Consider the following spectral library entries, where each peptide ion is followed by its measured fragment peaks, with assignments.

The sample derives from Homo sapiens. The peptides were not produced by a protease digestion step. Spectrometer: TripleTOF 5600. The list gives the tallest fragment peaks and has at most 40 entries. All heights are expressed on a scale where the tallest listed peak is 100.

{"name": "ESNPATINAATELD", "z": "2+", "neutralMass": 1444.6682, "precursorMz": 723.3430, "peaks": [[136.078,66],[231.099,100,"TE internal"],[247.127,76,"y2"],[252.126,41],[252.133,46],[313.114,42,"b3-H2O"],[331.128,38,"b3"],[340.173,40],[461.176,39],[499.214,51,"b5"],[513.226,39],[568.316,43],[582.243,57],[582.256,73,"b6-H2O"],[582.267,39],[582.296,39],[591.272,40],[600.269,38,"b6"],[600.304,51],[665.311,42],[677.354,42],[682.360,69],[695.321,47],[695.332,91,"b7-H2O"],[695.348,77],[695.365,44],[713.346,50,"b7"],[715.321,45,"y7-H2O"],[733.338,60,"y7"],[733.360,42],[809.389,56,"b8-H2O"],[880.407,60,"b9-H2O"],[898.417,74,"b9"],[1052.516,66,"b11-H2O"],[1070.510,58,"b11"],[1129.447,64],[1181.557,45,"b12-H2O"],[1199.551,39,"b12"],[1930.696,42],[1936.863,42]]}
Probability: 99%

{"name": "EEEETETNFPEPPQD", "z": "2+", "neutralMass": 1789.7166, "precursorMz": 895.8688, "peaks": [[126.049,11],[138.054,41],[168.064,18],[204.086,21],[204.096,14],[241.076,10],[241.081,9,"b2-H2O"],[262.099,12,"y2"],[275.118,11],[323.171,11,"PPQ internal"],[342.128,16,"y3-NH3"],[359.153,9,"y3"],[359.161,20],[359.167,13],[366.157,9],[370.105,8],[451.220,14],[453.163,13],[456.188,19],[456.195,45],[456.201,50],[456.211,100,"y4"],[456.230,19],[489.144,9],[584.277,11],[682.319,16,"y6"],[717.287,8],[717.339,8],[812.279,9],[829.379,9,"y7"],[829.398,11],[830.320,7,"b7-H2O"],[848.326,14,"b7"],[850.316,8],[1109.440,9,"b9"],[1256.552,10,"y11-H2O"],[1335.486,10],[1657.706,11,"b14"],[1789.790,11],[1789.892,11]]}
Probability: 99%

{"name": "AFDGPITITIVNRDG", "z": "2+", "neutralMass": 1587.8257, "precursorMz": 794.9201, "peaks": [[138.055,11],[183.146,15],[191.115,17,"a2"],[258.121,10],[263.103,12,"FD internal"],[312.196,10],[341.185,10],[359.207,11],[421.216,16],[425.278,14,"PITI internal"],[461.214,23,"y4"],[484.242,18],[559.281,12],[560.276,33,"y5"],[573.286,19],[601.303,10,"b6"],[607.312,10],[641.220,12],[673.358,32,"y6"],[769.386,13],[774.410,100,"y7"],[785.402,10],[872.408,11],[887.493,61,"y8"],[970.530,14,"y9-H2O"],[988.543,90,"y9"],[1011.571,11,"b10-H2O"],[1056.539,11],[1101.638,14,"y10"],[1131.481,11],[1169.616,22],[1198.674,58,"y11"],[1241.513,20],[1255.647,18],[1255.725,23,"y12"],[1283.619,14],[1313.543,12],[1370.719,12,"y13"],[1575.829,13],[1588.537,10]]}
Probability: 99%